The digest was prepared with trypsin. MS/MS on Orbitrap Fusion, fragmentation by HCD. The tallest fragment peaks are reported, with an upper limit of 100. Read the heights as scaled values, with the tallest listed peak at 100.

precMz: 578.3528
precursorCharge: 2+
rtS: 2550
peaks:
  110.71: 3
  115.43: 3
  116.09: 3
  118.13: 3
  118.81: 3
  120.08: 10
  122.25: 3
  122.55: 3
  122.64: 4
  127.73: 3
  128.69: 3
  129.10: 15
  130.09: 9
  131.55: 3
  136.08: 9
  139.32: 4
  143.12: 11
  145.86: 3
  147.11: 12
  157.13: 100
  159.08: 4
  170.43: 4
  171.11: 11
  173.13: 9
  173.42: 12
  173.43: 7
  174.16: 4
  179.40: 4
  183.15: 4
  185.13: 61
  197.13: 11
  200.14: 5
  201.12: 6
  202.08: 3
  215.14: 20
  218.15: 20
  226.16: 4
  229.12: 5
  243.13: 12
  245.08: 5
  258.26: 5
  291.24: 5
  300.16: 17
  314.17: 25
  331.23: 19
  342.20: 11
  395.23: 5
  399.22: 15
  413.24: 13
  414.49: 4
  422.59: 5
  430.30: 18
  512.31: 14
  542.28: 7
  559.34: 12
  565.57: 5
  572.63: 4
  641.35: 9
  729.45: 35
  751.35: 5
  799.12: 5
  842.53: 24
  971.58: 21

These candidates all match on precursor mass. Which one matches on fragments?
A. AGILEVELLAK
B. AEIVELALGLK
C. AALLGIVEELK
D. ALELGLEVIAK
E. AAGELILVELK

Choice D (ALELGLEVIAK). Number of matched b and y ions: 3 for A, 6 for B, 1 for C, 10 for D and 1 for E.

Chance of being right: 99%
Annotated peaks:
mz,ion
129.10,y1-H2O
130.09,y1-NH3
143.12,internal-LG-CO
147.11,y1
157.13,a2
171.11,internal-LG
185.13,b2
200.14,y2-H2O
201.12,y2-NH3
215.14,internal-LE-CO
218.15,y2
229.12,internal-EV
243.13,internal-LE
300.16,internal-ELG
314.17,b3
331.23,y3
342.20,internal-LEV
399.22,internal-GLEV
413.24,internal-LELG
430.30,y4
559.34,y5
729.45,y7
842.53,y8
971.58,y9